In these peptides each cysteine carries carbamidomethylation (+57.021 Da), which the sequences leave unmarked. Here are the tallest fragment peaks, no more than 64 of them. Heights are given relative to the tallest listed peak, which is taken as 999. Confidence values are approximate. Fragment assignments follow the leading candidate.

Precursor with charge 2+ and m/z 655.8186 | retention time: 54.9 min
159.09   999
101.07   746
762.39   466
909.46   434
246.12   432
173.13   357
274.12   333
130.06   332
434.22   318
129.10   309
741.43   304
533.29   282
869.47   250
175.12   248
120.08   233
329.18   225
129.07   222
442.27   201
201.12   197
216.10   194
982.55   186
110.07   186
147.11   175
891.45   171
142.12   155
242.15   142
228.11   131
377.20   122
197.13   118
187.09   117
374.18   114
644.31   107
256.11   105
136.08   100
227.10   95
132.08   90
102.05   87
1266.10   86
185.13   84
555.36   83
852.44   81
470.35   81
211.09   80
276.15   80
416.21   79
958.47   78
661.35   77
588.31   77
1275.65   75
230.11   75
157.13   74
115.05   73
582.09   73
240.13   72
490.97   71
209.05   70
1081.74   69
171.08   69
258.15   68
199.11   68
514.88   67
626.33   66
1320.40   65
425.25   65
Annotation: y1 +K (147.11), y2 +E (276.15), y3 +T (377.20), y4 +G (434.22), y5 +V (533.29), y6 +Q (661.35), y7 +T (762.39), y8 +F (909.46), b2 +GA (129.07), b3 +S (216.10), y1-H2O (129.10), y2-H2O (258.15), y4-H2O (416.21), y8-H2O (891.45), a2 (101.07), internal TQ (230.11), internal SW-CO (246.12), internal SW-H2O (256.11), internal SW (274.12), internal TQV (329.18), Imm-E (102.05), Imm-F (120.08), Imm-W (159.09)
Matches:
1) GASWFTQVGTEK (high)
Calculated mass: 1309.6303 Da
Precursor mass error: -5.8 ppm
Share of listed intensity explained: 55%
Cleavages seen: 10 of 11
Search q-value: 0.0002
Protein: NADH-quinone oxidoreductase, subunit F (nuoF, A0A0K2GHL7)
Taxon: Nitrospira moscoviensis
Observed mass: 1309.623 Da
Order taken from the database: G1-A2

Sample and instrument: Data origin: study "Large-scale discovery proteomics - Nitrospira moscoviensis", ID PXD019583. Organism of origin: Nitrospira moscoviensis. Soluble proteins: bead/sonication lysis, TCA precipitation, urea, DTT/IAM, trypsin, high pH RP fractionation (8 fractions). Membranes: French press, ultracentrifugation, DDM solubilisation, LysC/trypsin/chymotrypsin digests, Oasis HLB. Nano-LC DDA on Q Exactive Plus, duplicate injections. Experimental condition: run type: fraction series; strain: M-1; genome: NZ_CP011801.1; material: cells; medium: NOB mineral salts medium with nitrite; setting: membrane bioreactor, steady state; extract: soluble protein fraction, high pH reversed-phase fractionated; fraction: high pH fraction 5. Digestion of the proteins employed trypsin.